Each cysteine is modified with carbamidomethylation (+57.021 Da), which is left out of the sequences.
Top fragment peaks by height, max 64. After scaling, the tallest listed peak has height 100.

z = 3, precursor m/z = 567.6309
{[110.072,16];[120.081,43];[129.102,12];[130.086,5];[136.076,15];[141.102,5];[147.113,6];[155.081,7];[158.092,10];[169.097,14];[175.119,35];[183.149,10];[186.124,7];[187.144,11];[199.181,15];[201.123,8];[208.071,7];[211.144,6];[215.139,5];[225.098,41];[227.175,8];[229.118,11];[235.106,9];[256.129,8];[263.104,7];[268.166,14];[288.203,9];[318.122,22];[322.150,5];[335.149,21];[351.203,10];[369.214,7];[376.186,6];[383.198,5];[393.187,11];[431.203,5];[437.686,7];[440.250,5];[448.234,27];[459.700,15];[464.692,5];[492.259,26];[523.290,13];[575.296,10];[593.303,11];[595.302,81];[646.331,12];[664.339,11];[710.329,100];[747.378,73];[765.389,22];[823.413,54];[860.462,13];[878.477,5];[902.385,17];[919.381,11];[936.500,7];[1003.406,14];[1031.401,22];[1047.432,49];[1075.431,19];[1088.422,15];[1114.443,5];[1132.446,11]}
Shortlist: {"SHPAVTATLLDFLCR": 0.99}
Elemental formula: C75H121N21O22S | Matched intensity: 72% | Bond coverage: 13 of 14 | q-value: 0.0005
Peak identities:
110.072: immonium H
120.081: immonium F
141.102: PA-28 internal
158.092: y1-17
169.097: PA internal
175.119: y1
187.144: TL-28 internal
199.181: LL-28 internal
201.123: VT internal
215.139: TL internal
225.098: b2
227.175: LL internal
229.118: LD internal
235.106: DF-28 internal
263.104: DF internal
268.166: PAV internal
318.122: y2-17
322.150: b3
335.149: y2
369.214: PAVT internal
376.186: LDF internal
383.198: b8^2
393.187: b4
431.203: y3-17
440.250: PAVTA internal
448.234: y3
492.259: b5
575.296: b6-18
593.303: b6
595.302: y4
646.331: b7-18
664.339: b7
710.329: y5
747.378: b8-18
765.389: b8
823.413: y6
860.462: b9-18
878.477: b9
936.500: y7

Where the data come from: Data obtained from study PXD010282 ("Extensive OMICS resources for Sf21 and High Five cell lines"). The study covers Spodoptera frugiperda and Trichoplusia ni. The sample: strain: Sf21; material: cells; extract: tryptic peptides, high pH reversed-phase prefractionated; method: MaxQuant Andromeda peak list, HCD FTMS. Cleavage enzyme: trypsin. The software merged each recognised isotope cluster into one peak at charge 1.